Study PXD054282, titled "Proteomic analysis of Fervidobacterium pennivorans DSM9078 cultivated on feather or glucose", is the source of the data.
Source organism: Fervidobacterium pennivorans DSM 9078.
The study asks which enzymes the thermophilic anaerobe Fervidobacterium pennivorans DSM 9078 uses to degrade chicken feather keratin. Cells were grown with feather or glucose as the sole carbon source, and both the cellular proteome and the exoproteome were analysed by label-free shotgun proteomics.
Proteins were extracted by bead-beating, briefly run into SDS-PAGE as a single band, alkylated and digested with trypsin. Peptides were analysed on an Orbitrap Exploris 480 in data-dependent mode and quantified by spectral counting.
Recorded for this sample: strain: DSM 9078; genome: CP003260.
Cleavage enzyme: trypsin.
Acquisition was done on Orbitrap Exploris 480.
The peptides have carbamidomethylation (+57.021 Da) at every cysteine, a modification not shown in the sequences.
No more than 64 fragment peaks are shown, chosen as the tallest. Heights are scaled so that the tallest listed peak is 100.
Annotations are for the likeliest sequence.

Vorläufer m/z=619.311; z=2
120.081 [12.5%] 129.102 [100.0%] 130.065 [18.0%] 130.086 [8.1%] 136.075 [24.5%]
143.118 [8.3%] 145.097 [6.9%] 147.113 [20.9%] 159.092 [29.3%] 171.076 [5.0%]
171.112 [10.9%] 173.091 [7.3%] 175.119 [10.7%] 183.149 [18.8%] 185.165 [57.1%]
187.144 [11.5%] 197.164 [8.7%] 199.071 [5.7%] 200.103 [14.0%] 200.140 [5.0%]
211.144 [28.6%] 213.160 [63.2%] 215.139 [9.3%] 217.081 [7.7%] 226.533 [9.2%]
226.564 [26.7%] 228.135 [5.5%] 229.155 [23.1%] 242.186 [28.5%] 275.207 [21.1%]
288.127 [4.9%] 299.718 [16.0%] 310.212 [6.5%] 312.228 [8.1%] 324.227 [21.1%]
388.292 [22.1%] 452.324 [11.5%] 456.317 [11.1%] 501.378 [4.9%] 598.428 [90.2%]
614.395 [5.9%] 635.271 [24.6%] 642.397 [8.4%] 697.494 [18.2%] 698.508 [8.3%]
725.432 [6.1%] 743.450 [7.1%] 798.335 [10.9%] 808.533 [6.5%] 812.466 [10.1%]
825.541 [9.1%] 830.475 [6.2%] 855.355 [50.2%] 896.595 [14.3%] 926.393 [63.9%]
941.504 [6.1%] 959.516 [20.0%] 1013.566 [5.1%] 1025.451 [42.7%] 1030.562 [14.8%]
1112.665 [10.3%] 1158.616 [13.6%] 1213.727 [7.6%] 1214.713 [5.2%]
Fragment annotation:
136.075	imm(Y)
159.092	imm(W)
175.119	y1
185.165	a2
213.160	b2
228.135	VAG internal
312.228	b3
635.271	y5
798.335	y6
855.355	y7
926.393	y8
Possible identities:
1. VLVAGYGWCGR (99%)
Chemical formula: C56H84N16O14S
Calculated monoisotopic mass: 1236.6074 Da
Matched intensity: 30%
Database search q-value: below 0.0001
Neutral mass: 1236.607 Da
Stretches of unproven order: V1-L2, G7-G10
Probable co-eluting peptide: KITIWTSEAQVPILKK, 3+, precursor 619.04. Ions: y1 147.113, b2 242.186, y2 275.207, y3 388.292, b4 456.317, y4 501.378, y5 598.428, b5 642.397, y6 697.494, b6 743.450, b7 830.475, y8 896.595, b8 959.516, b9 1030.562, y10 1112.665, b10 1158.616